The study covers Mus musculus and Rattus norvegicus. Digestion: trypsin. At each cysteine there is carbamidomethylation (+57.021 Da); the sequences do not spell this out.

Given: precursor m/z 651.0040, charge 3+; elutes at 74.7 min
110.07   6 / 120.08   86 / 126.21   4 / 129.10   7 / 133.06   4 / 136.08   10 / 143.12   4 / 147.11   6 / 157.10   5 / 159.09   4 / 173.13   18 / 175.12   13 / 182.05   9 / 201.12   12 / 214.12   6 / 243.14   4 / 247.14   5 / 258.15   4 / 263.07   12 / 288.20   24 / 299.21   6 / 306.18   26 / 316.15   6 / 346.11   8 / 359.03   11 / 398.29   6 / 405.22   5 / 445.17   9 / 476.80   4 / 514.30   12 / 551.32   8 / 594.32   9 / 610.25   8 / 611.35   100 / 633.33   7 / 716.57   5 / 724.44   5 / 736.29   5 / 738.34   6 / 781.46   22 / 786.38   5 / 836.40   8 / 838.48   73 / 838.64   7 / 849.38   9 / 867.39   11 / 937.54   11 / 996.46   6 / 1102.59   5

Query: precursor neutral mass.
Neutral mass: 1949.990 Da; formula: (m/z − 1.00728) × 3.

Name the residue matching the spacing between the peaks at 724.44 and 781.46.
The two peaks differ by 57.02; this matches glycine (G), residue mass 57.02.

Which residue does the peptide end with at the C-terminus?
Arginine, i.e. R.

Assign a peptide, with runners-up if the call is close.
DM(+15.99)TVFSGLFVGGLPPELR, 0.99

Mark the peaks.
imm F at 120.08; internal VG-CO at 129.10; internal VG at 157.10; internal TV-CO at 173.13; y1 at 175.12; internal TV at 201.12; internal VGG at 214.12; internal EL at 243.14; internal VF at 247.14; internal SGL at 258.15; b2 at 263.07; y2 at 288.20; y5++ at 306.18; b3-H2O at 346.11; b4-H2O at 445.17; y4 at 514.30; y5-NH3 at 594.32; b5 at 610.25; y5 at 611.35; y6 at 724.44; y7 at 781.46; y8 at 838.48; b8-H2O at 849.38; b8 at 867.39; y9 at 937.54

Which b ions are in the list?
b2, b5 and b8.

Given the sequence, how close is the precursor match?
Calculation gives m/z 651.0046, hence an error of -1.0 ppm.

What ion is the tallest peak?
The signal at m/z 611.35 is annotated y5: the last 5 residues (PPELR), charge 1+.

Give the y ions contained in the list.
y1, y2, y4, y5, y6, y7, y8 and y9.